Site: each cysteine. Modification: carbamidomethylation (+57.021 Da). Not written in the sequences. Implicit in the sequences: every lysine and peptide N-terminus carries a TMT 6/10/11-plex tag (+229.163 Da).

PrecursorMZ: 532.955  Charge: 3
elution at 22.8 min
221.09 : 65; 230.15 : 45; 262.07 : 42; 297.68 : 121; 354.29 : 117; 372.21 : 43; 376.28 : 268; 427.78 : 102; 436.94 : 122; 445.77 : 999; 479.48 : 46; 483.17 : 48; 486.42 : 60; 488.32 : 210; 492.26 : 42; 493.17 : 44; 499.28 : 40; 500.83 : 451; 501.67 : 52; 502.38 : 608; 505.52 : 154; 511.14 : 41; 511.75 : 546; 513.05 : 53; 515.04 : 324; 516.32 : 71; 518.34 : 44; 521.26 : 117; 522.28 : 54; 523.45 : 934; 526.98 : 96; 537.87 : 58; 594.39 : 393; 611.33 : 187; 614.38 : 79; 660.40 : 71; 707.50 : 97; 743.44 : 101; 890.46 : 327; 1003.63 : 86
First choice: QQQEM(ox)LAM(ox)K
Reliability: secure, 99%
Other contenders: none close
Mods: oxidation on M5 and oxidation on M8; Elemental formula: C61[13C]8H119N15[15N]2O21S2; Intensity explained: 66%; Bond coverage: 7 of 8; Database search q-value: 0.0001
What each peak is:
297.68,y3++
354.29,y4++
372.21,b4++
376.28,y1
427.78,y5++
436.94,b5-H2O++
445.77,b5++
486.42,b2
492.26,y6++
502.38,b6++
523.45,y2
526.98,parent-H2O+++
537.87,b7++
594.39,y3
611.33,b8++ or y8-H2O++
614.38,b3
707.50,y4
743.44,b4
890.46,b5
1003.63,b6

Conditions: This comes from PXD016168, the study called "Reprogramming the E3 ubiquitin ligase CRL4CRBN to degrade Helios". The biological source of the sample is Homo sapiens. Conditions of this sample: run type: fraction series; strain: Jurkat; material: cells; health: T-cell acute lymphoblastic leukemia cell line; time: 4 hours; tmt channels: vehicle (DMSO) x3, ALV1 1 µM, ALV2 1 µM; fraction: 10. Proteolysis: trypsin. Fragment spectra were generated by CID and measured on Orbitrap Fusion Lumos. Expect fragment mass errors of up to 0.5 m/z.